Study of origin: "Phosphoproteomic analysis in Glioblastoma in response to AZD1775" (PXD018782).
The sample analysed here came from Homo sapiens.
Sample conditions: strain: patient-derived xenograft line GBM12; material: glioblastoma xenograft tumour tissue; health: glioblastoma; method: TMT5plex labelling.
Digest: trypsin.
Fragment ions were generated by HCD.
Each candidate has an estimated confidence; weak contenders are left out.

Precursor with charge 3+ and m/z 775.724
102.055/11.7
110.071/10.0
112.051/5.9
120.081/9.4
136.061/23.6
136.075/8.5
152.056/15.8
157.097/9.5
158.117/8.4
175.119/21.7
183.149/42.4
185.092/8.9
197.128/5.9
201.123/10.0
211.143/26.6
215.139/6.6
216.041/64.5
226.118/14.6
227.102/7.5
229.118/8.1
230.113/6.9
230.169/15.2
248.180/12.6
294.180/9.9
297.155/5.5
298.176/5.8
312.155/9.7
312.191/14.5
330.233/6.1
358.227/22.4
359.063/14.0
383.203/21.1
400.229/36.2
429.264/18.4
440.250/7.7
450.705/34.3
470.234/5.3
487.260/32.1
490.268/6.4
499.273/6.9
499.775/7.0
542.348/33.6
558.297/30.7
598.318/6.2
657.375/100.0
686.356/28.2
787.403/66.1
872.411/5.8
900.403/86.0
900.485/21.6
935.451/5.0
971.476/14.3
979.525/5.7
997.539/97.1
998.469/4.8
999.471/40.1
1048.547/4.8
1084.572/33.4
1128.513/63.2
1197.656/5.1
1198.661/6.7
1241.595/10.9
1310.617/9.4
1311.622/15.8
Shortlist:
* (+229.16)-QALDY(+79.97)VELSPLTQASPQR - very strong
PTMs: a TMT 6/10/11-plex tag on the N-terminus and phosphorylation on Y5
Molecular formula: C96[13C]4H163N25[15N]O35P
Intensity explained: 87%
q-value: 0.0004
Source protein: TRIO and F-actin-binding protein (TRIOBP, Q9H2D6)
Location: 1941-1958
Stretches of unproven order: P16-Q17
Labelled peaks:
102.055  E immonium
136.075  Y immonium
157.097  internal SP-CO
175.119  y1
183.149  internal PL-CO
185.092  internal SP
197.128  internal LT-H2O
201.123  internal LS
211.143  internal PL
215.139  internal LT
216.041  Y(ph) immonium
226.118  internal PQ
229.118  internal LD
230.113  internal TQ
230.169  cleaved tag
294.180  internal PLT-H2O
298.176  internal LSP
312.191  internal PLT
330.233  a1
358.227  b1
359.063  internal DY(+79.97)
383.203  y3-NH3
400.229  y3
429.264  b2
440.250  internal PLTQ
470.234  y4-NH3
487.260  y4
490.268  y9-H2O++
499.273  y9++
499.775  y9++ iso1
542.348  b3
558.297  y5
598.318  internal PLTQAS
657.375  b4
686.356  y6
787.403  y7
872.411  a5
900.403  b5
900.485  y8
971.476  a6
979.525  y9-H2O
997.539  y9
999.471  b6
1084.572  y10
1128.513  b7
1197.656  y11
1198.661  y11 iso1
1241.595  b8
1310.617  b9-H2O